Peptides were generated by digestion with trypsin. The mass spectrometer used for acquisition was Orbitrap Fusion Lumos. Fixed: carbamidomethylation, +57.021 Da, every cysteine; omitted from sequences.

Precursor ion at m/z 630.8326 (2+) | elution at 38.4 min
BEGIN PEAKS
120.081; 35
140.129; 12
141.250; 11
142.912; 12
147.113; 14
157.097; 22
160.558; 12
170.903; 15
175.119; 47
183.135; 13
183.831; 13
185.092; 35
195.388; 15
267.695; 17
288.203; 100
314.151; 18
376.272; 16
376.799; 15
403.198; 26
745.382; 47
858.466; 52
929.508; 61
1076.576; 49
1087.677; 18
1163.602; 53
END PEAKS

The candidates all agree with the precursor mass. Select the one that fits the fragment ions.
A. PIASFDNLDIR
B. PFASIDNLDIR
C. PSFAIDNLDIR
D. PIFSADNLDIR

Choice C (PSFAIDNLDIR).

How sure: very strong
Fragment ions: 175.119 [y1], 288.203 [y2], 745.382 [y6], 858.466 [y7], 929.508 [y8], 1076.576 [y9], 1163.602 [y10], 185.092 [b2], 403.198 [b4], 314.151 [b3-18], 157.097 [a2], 120.081 [imm F]